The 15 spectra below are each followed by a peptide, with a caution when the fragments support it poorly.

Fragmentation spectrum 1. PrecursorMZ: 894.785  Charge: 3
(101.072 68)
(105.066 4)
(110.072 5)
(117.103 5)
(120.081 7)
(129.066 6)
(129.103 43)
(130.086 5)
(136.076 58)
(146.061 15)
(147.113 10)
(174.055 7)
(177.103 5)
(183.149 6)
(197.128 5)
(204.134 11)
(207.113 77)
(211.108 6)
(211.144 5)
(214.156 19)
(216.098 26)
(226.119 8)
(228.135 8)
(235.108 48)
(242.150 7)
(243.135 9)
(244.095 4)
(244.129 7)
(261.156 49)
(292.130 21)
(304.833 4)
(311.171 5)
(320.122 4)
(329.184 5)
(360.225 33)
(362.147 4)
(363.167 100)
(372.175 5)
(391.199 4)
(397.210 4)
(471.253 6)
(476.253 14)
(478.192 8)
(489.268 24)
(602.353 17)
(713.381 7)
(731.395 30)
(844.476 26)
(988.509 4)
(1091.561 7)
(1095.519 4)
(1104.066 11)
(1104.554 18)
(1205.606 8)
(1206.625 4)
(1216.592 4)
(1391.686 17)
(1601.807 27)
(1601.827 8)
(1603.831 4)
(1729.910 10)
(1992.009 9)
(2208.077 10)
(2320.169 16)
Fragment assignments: 147.113 = y1, 204.134 = y2, 261.156 = y3, 360.225 = y4, 489.268 = y5, 602.353 = y6, 731.395 = y7, 844.476 = y8, 1091.561 = y10, 1205.606 = y11, 1391.686 = y13, 1601.807 = y15, 1729.910 = y16, 1992.009 = y18, 1104.066 = y20(2+), 2320.169 = y21, 235.108 = b2, 363.167 = b3, 476.253 = b4, 129.103 = y1-H2O, 130.086 = y1-NH3, 244.129 = y3-NH3, 471.253 = y5-H2O, 713.381 = y7-H2O, 207.113 = a2, 183.149 = int PI-CO, 211.144 = int PI, 214.156 = int QI-CO, 216.098 = int SQ, 242.150 = int QI, 243.135 = int IE, 244.095 = int EN, 292.130 = int YQ, 311.171 = int QIS-H2O, 329.184 = int QIS, 362.147 = int NGW(+3.99), 372.175 = int EIE, 391.199 = int FDK, 397.210 = int PIGE, 478.192 = int SQFD, 101.072 = immonium Q, 120.081 = immonium F, 136.076 = immonium Y
Suggested sequence: AYQISQFDKPIGENGW(+3.99)IEIEVGGK
ID confidence: 85%
Bonds covered: 17 of 23; Protein: Aspartyl/glutamyl-tRNA(Asn/Gln) amidotransferase subunit B (gatB, O30509); Position in protein: 89-112

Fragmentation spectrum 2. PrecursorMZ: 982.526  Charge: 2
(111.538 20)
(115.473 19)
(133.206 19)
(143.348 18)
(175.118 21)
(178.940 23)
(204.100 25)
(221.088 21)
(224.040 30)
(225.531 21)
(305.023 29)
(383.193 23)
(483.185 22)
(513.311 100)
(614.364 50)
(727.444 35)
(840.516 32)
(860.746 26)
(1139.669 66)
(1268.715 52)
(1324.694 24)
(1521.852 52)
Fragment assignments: 175.118 = y1, 513.311 = y4, 614.364 = y5, 727.444 = y6, 840.516 = y7, 1139.669 = y10, 1268.715 = y11, 1521.852 = y14, 483.185 = b5-NH3, 383.193 = int GPVE
Suggested sequence: QADQGPVEGE(+14.02)VILTPIQR
ID confidence: 40%

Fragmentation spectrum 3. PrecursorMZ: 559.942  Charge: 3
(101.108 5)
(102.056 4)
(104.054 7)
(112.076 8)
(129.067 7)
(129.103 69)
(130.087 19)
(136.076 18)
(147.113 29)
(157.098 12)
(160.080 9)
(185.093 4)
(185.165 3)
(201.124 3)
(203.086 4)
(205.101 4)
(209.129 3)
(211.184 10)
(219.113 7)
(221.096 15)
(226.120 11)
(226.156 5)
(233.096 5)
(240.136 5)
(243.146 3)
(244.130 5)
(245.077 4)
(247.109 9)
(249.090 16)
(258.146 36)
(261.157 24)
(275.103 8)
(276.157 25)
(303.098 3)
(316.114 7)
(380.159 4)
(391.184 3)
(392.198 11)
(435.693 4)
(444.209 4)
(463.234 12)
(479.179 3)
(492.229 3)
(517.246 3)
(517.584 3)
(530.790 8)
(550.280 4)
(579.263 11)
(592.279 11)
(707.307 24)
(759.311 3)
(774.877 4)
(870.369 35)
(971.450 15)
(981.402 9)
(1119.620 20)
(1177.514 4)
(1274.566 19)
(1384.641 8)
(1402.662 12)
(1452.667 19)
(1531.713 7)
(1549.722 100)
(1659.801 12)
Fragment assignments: 147.113 = y1, 276.157 = y2, 391.184 = y3, 492.229 = y4, 579.263 = y5, 1452.667 = y13, 1549.722 = y14, 517.246 = y14(3+), 226.156 = b2, 444.209 = b8(2+), 550.280 = b10(2+), 1402.662 = b13, 1531.713 = b14, 129.103 = y1-H2O, 130.087 = y1-NH3, 258.146 = y2-H2O, 209.129 = b2-NH3, 435.693 = b8-NH3(2+), 101.108 = a1, 245.077 = int N(+0.98)E, 102.056 = immonium E, 104.054 = immonium M, 517.584 = y14(3+) iso1
Suggested sequence: KPGMSRDDLVSTN(+0.98)EK
ID confidence: 99%
Bonds covered: 8 of 14; Protein: Malate dehydrogenase (mdh, P49814); Position in protein: 88-102

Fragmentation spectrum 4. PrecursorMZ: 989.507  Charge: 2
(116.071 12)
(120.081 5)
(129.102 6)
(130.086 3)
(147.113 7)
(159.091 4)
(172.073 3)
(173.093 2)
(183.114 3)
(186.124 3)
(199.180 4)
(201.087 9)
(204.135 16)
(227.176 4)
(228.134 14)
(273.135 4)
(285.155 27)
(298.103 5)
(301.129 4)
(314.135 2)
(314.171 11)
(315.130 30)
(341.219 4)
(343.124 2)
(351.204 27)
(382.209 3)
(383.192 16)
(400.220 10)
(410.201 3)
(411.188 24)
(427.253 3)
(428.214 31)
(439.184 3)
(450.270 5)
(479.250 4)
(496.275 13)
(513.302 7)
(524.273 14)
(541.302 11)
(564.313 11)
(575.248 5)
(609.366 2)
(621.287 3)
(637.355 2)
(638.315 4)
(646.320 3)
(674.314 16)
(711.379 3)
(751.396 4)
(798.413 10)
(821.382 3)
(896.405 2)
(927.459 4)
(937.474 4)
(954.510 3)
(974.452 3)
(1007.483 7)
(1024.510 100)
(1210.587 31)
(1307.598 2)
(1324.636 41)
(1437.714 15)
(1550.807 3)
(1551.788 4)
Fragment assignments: 147.113 = y1, 204.135 = y2, 351.204 = y3, 450.270 = y4, 564.313 = y5, 711.379 = y6, 798.413 = y7, 927.459 = y8, 1024.510 = y9, 1210.587 = y10, 1324.636 = y11, 1437.714 = y12, 1550.807 = y13, 228.134 = b2, 285.155 = b3, 428.214 = b4, 541.302 = b5, 954.510 = b8, 129.102 = y1-H2O, 130.086 = y1-NH3, 186.124 = y2-H2O, 1007.483 = y9-NH3, 1307.598 = y11-NH3, 410.201 = b4-H2O, 411.188 = b4-NH3, 524.273 = b5-NH3, 637.355 = b6-NH3, 751.396 = b7-NH3, 937.474 = b8-NH3, 400.220 = a4, 513.302 = a5, 172.073 = int NG, 173.093 = int GE(+14.02)-CO, 199.180 = int LI-CO, 201.087 = int GE(+14.02), 227.176 = int LI, 273.135 = int NW-CO, 301.129 = int NW, 314.135 = int PES, 314.171 = int GE(+14.02)L, 315.130 = int NGE(+14.02), 341.219 = int LIN, 427.253 = int GE(+14.02)LI, 575.248 = int PESFN, 674.314 = int PESFNV, 120.081 = immonium F, 159.091 = immonium W
Suggested sequence: LNGE(+14.02)LINWPESFNVFGK
ID confidence: 90%
Bonds covered: 15 of 16; Protein: 2-oxoglutarate dehydrogenase E1 component (odhA, P23129); Position in protein: 561-577

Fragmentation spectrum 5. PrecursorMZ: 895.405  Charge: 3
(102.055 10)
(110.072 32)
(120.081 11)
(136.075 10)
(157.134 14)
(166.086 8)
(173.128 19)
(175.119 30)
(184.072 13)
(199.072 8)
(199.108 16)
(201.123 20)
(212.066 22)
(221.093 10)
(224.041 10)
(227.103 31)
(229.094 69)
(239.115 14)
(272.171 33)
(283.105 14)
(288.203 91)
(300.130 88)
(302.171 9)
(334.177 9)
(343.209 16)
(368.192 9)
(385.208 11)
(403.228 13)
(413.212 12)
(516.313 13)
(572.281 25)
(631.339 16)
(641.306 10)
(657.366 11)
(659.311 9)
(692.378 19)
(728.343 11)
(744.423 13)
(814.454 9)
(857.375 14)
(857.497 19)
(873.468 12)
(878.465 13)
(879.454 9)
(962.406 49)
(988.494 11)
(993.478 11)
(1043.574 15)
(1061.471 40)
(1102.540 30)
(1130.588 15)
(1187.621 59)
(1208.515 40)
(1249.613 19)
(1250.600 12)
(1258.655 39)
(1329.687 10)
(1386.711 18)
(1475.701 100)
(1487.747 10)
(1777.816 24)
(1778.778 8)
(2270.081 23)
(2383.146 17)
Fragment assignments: 175.119 = y1, 288.203 = y2, 403.228 = y3, 516.313 = y4, 631.339 = y5, 744.423 = y6, 873.468 = y7, 988.494 = y8, 1102.540 = y9, 1249.613 = y10, 1475.701 = y12, 239.115 = b2, 572.281 = b5, 659.311 = b6, 962.406 = b8, 1061.471 = b9, 1208.515 = b10, 641.306 = b6-H2O, 199.108 = int PE-CO, 227.103 = int PE, 334.177 = int SFV, 102.055 = immonium E, 110.072 = immonium H, 120.081 = immonium F
Suggested sequence: HTSFVSC[+71.0371]EVM[+15.9949]PEFNDEIDIDIR isolated at M+1
ID confidence: 90%
Protein: Peptide chain release factor 2 (prfB, P28367); Position in protein: 213-234

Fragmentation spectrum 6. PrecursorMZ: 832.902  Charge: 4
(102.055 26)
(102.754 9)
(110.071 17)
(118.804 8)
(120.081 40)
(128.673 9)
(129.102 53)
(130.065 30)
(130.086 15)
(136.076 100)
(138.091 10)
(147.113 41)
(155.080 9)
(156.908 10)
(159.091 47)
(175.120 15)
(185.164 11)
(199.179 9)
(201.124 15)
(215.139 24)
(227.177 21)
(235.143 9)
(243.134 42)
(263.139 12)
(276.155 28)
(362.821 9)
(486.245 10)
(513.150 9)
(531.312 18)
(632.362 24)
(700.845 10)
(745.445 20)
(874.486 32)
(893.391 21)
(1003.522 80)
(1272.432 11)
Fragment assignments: 147.113 = y1, 276.155 = y2, 531.312 = y5, 632.362 = y6, 745.445 = y7, 874.486 = y8, 1003.522 = y9, 893.391 = b7, 129.102 = y1-H2O, 130.086 = y1-NH3, 215.139 = int LT, 235.143 = int YV-CO, 243.134 = int IE, 263.139 = int YV, 102.055 = immonium E, 120.081 = immonium F, 136.076 = immonium Y, 159.091 = immonium W
Suggested sequence: QRFEAM(+15.99)NWEVLYVEDGNNIEELTAAIEK isolated at M+1
ID confidence: 85%
Bonds covered: 8 of 27; Protein: Transketolase (tkt, P45694); Position in protein: 204-231

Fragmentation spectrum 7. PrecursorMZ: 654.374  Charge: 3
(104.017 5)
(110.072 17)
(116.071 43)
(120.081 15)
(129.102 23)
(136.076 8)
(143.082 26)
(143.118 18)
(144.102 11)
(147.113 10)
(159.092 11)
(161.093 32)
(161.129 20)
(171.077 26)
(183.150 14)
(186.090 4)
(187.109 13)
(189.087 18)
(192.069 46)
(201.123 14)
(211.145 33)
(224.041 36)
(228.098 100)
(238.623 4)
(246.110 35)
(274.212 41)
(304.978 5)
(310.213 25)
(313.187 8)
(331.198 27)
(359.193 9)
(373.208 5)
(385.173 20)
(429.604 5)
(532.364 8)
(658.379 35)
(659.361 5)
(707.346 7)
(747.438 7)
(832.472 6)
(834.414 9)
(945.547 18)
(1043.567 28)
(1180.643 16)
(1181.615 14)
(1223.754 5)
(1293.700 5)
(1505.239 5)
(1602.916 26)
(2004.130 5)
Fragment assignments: nothing assigned
Suggested sequence: none found

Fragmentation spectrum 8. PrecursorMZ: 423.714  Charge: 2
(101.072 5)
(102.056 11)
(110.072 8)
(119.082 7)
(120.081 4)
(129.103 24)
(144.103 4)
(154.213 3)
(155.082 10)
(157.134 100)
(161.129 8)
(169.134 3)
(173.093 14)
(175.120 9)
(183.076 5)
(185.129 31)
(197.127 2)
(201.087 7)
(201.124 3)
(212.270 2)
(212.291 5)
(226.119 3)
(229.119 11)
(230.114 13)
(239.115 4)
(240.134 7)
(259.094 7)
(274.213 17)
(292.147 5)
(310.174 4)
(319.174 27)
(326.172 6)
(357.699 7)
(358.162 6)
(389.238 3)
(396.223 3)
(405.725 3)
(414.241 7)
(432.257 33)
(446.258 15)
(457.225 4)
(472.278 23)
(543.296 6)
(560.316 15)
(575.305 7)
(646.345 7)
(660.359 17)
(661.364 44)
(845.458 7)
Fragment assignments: nothing assigned
Suggested sequence: unidentified

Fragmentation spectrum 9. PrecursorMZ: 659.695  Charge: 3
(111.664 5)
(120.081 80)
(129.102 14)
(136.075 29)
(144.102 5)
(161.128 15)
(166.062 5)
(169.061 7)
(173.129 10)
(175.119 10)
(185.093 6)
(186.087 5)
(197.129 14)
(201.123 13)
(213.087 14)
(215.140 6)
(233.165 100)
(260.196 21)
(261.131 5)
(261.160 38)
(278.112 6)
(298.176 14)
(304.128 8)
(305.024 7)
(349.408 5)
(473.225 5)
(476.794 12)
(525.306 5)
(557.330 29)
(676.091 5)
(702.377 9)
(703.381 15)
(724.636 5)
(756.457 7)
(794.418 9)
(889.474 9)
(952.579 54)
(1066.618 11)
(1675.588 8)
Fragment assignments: nothing assigned
Suggested sequence: unassigned

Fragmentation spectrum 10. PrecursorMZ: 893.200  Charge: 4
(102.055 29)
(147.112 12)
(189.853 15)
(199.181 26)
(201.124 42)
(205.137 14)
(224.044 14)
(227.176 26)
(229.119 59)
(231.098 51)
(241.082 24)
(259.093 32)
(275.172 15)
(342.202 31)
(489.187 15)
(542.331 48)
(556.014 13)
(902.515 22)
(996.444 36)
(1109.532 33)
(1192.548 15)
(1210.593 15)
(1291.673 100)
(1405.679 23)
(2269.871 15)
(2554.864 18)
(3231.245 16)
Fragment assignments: 147.112 = y1, 275.172 = y3, 542.331 = y6, 902.515 = y9, 1291.673 = y12, 229.119 = b2, 996.444 = b8, 1109.532 = b9, 201.124 = a2, 199.181 = int II-CO, 227.176 = int II, 231.098 = int TE, 241.082 = int EE-H2O, 259.093 = int EE, 342.202 = int LDI, 489.187 = int TEEE, 102.055 = immonium E
Suggested sequence: DLC[+71.0371]LQ[+0.9840]HDVLTEEELDIILNPYEMTKPGIAGK
ID confidence: 80%

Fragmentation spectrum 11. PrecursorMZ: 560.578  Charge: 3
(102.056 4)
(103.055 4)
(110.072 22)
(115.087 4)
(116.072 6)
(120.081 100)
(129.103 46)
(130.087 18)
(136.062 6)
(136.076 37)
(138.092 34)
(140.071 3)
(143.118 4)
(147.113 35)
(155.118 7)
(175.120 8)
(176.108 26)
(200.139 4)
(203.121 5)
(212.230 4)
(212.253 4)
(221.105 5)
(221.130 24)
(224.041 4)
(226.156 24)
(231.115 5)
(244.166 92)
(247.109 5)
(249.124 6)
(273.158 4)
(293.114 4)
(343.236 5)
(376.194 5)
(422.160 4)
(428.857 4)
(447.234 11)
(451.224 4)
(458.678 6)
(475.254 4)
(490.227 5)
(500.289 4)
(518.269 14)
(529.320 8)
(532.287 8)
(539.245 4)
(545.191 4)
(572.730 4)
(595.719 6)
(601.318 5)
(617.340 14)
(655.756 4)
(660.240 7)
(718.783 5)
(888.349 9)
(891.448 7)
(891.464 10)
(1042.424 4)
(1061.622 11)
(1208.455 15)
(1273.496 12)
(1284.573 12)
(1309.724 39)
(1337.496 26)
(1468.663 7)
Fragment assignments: 147.113 = y1, 244.166 = y2, 343.236 = y3, 601.318 = y5, 451.224 = y7(2+), 1284.573 = y10, 249.124 = b2, 458.678 = b7(2+), 1208.455 = b9, 1337.496 = b10, 718.783 = b11(2+), 129.103 = y1-H2O, 130.087 = y1-NH3, 226.156 = y2-H2O, 1468.663 = y12-CH4SO, 231.115 = b2-H2O, 595.719 = b9-H2O(2+), 1273.496 = b10-CH4SO, 221.130 = a2, 539.245 = p-CH4SO(3+), 293.114 = int YE, 422.160 = int YEE, 102.056 = immonium E, 110.072 = immonium H, 120.081 = immonium F, 136.076 = immonium Y
Suggested sequence: FTM(+15.99)HMDHYEEVPK
ID confidence: 70%
Runners-up: FTMHM(+15.99)DHYEEVPK (25%)
The site of the modification is ambiguous.
Protein: Elongation factor G (fusA, P80868); Position in protein: 667-679

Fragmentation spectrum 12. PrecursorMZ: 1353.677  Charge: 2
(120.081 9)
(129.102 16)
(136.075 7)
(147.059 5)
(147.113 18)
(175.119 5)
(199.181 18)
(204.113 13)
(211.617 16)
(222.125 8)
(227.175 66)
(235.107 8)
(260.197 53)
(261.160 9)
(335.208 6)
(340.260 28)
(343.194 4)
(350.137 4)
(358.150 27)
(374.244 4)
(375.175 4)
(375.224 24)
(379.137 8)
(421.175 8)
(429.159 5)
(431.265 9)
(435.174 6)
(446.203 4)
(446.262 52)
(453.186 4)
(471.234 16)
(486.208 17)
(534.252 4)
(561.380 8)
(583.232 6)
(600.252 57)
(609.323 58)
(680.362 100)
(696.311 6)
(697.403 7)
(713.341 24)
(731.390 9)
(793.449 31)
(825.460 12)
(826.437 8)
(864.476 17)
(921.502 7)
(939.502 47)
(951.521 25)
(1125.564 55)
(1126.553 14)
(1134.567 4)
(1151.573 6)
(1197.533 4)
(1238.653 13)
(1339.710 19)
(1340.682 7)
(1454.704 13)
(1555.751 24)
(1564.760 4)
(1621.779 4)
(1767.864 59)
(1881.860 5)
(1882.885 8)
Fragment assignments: 147.113 = y1, 260.197 = y2, 375.224 = y3, 446.262 = y4, 609.323 = y5, 680.362 = y6, 793.449 = y7, 864.476 = y8, 951.521 = y9, 1125.564 = y10, 1238.653 = y11, 1339.710 = y12, 1454.704 = y13, 1555.751 = y14, 1767.864 = y16, 1881.860 = y17, 227.175 = b2, 340.260 = b3, 697.403 = b6, 825.460 = b7, 939.502 = b8, 1151.573 = b10, 129.102 = y1-H2O, 921.502 = b8-H2O, 1134.567 = b10-NH3, 1564.760 = b14-NH3, 199.181 = a2, 235.107 = int AY, 261.160 = int IF, 350.137 = int YAD, 358.150 = int FGH[+15.9949], 374.244 = int LIF, 421.175 = int AYAD, 429.159 = int PDTD, 431.265 = int LIFG, 446.203 = int IC[+71.0371]SA, 453.186 = int GH[+15.9949]QN, 471.234 = int IFGH[+15.9949], 486.208 = int FGH[+15.9949]Q, 120.081 = immonium F, 136.075 = immonium Y
Suggested sequence: ILIFGH[+15.9949]QNPDTDTIC[+71.0371]SAIAYADLK
ID confidence: 40%

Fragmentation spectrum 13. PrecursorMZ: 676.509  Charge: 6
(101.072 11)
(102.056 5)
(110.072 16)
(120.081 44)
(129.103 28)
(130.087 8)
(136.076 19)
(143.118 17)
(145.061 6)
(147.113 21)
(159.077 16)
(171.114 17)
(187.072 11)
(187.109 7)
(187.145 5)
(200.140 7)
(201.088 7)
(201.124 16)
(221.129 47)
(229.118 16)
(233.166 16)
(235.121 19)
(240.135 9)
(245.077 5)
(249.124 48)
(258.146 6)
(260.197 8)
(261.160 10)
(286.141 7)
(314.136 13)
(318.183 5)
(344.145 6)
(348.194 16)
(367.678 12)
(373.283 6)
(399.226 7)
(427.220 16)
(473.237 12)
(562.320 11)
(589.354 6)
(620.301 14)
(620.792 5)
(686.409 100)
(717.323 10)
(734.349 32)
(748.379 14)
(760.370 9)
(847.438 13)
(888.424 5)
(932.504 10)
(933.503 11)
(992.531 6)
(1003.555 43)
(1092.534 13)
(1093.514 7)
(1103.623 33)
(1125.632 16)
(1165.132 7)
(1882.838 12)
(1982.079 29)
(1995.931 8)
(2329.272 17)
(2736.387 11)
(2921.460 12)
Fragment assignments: 147.113 = y1, 260.197 = y2, 373.283 = y3, 187.145 = y3(2+), 589.354 = y5, 686.409 = y6, 1982.079 = y17, 2329.272 = y20, 1165.132 = y20(2+), 2736.387 = y23, 145.061 = b2, 473.237 = b5, 620.301 = b6, 734.349 = b7, 367.678 = b7(2+), 847.438 = b8, 129.103 = y1-H2O, 130.087 = y1-NH3, 717.323 = b7-NH3, 286.141 = int GLD, 314.136 = int PTD, 427.220 = int IPTD, 101.072 = immonium Q, 102.056 = immonium E, 110.072 = immonium H, 120.081 = immonium F, 136.076 = immonium Y
Suggested sequence: SGKAEFNLNGLDADEYPHLPQIEEHHAIQIPTDLLK isolated at M+1
ID confidence: 55%
Runners-up: SGKAEFNLN(+0.98)GLDADEYPHLPQIEEHHAIQIPTDLLK (35%)
A deamidated peptide is hard to tell from a heavier isotope of the unmodified one.
Protein: Beta sliding clamp (dnaN, P05649); Position in protein: 108-143

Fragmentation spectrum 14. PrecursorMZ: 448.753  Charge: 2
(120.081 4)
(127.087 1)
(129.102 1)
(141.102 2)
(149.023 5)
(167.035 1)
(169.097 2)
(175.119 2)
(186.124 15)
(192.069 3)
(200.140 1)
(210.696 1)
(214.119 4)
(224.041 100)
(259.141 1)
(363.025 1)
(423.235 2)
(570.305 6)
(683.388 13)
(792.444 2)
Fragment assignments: 423.235 = y3, 570.305 = y4, 683.388 = y5, 214.119 = b2, 259.141 = y2-NH3, 186.124 = a2, 120.081 = immonium F
Suggested sequence: NVLFFSR(+14.02)
ID confidence: 60%

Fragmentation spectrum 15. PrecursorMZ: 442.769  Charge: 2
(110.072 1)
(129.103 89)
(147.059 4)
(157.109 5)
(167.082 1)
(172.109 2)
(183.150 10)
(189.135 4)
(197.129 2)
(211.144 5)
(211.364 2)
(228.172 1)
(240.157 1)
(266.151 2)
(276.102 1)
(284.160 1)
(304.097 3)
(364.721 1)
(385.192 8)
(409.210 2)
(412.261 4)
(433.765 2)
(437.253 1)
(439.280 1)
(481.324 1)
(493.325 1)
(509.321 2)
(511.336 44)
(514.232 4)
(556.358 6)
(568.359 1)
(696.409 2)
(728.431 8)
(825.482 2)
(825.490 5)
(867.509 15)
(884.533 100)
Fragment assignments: nothing assigned
Suggested sequence: no peptide assigned

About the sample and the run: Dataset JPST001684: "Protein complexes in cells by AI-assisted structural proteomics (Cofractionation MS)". Sample organism: Bacillus subtilis subsp. subtilis str. 168. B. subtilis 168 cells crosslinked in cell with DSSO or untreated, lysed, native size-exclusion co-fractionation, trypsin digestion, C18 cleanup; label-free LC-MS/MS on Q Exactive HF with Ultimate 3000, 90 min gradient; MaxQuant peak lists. The digestion used trypsin.